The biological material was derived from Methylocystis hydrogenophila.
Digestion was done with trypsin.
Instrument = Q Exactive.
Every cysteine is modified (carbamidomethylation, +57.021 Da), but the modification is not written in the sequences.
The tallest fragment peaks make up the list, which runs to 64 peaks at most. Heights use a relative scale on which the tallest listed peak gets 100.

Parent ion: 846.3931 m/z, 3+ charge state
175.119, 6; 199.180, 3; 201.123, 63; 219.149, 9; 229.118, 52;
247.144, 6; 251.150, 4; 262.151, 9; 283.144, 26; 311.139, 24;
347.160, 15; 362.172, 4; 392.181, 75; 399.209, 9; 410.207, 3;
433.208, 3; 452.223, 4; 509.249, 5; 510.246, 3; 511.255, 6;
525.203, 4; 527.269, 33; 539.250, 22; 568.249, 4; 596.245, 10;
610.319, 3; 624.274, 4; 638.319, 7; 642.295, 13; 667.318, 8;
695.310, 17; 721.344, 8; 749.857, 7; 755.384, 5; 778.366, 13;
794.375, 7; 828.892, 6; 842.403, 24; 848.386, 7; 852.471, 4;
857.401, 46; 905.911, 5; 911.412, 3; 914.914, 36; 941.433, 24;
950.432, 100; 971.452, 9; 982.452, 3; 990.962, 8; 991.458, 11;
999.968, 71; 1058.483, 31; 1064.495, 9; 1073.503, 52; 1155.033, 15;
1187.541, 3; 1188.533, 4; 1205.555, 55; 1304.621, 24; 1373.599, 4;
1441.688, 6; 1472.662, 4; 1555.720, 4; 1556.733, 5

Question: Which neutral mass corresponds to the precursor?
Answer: 2536.157 Da, i.e. (m/z − 1.00728) × 3.

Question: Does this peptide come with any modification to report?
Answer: No, none to report.

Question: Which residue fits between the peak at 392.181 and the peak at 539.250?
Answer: The gap equals 147.069 and corresponds to phenylalanine (F), which has a residue mass of 147.068.

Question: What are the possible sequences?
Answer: DLYFVADGTGGHVFSESLDQHSR
Confidence: near certain, 99%

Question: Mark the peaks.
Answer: 175.119 y1, 201.123 a2, 219.149 FV-CO internal, 229.118 b2, 247.144 FV internal, 262.151 y2, 283.144 YF-CO internal, 311.139 YF internal, 392.181 b3, 399.209 y3, 410.207 YFV internal, 433.208 FVAD internal, 510.246 y4-NH3, 511.255 a4, 527.269 y4, 539.250 b4, 610.319 a5, 638.319 b5, 642.295 y5, 721.344 y12++, 749.857 y13++, 755.384 y6, 778.366 y14++, 828.892 y15++, 848.386 b16++, 857.401 y16++, 905.911 y17-H2O++, 914.914 y17++, 941.433 y18-H2O++, 950.432 y18++, 971.452 y8, 982.452 b9, 990.962 y19-H2O++, 991.458 y19-NH3++, 999.968 y19++, 1058.483 y9, 1064.495 y20-H2O++, 1073.503 y20++, 1155.033 y21++, 1187.541 y10-H2O, 1188.533 y10-NH3, 1205.555 y10, 1304.621 y11, 1441.688 y12, 1555.720 y14, 1556.733 y14 isotope

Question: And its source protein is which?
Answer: Endolytic murein transglycosylase (mltG, A0A3G8M9G3, Methylocystis rosea), residues 631 to 653.